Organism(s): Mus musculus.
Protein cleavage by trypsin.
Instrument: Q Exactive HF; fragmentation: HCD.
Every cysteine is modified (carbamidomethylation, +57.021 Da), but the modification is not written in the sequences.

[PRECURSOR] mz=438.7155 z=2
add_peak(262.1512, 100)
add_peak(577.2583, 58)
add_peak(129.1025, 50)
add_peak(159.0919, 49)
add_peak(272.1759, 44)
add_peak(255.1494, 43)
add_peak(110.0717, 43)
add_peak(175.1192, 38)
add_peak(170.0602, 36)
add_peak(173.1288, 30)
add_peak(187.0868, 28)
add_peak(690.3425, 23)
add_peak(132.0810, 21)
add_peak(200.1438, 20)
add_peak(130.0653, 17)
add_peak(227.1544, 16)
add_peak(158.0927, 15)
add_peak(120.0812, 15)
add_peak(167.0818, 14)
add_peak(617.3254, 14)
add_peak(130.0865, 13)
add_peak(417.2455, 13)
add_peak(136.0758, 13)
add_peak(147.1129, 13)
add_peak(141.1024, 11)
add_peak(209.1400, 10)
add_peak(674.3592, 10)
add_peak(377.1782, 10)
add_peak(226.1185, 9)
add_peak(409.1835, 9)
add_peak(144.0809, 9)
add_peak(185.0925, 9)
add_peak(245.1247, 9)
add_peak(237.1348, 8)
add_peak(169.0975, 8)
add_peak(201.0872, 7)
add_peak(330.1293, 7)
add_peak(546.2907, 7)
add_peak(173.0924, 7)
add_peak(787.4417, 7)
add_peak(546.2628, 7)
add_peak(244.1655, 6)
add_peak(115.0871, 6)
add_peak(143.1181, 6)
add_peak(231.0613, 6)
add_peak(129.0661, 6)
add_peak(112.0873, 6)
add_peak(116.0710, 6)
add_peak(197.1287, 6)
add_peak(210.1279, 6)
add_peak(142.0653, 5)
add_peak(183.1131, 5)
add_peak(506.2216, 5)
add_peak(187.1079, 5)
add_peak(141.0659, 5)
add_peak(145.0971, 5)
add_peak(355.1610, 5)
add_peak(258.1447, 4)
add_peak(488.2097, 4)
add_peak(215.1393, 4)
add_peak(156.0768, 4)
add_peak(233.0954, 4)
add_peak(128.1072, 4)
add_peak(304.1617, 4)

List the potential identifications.
WIAEDSR
Estimated probability: 99%

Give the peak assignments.
y2 (262.1512) | y5 (577.2583) | Imm-W (159.0919) | a2 (272.1759) | y1 (175.1192) | y6 (690.3425) | y1-NH3 (158.0927) | y3 (377.1782) | y2-NH3 (245.1247) | Imm-R-NH3 (112.0873) | y4 (506.2216) | y4-H2O (488.2097)

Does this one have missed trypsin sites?
Zero missed sites.

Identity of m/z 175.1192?
m/z 175.1192 is due to y1, that is, the last residue (R), charge 1+.

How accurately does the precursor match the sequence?
Calculation gives m/z 438.7141, hence an error of +3.1 ppm.

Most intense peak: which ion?
The peak at m/z 262.1512 is the ion y2, which here means the last 2 residues (SR), charge 1+.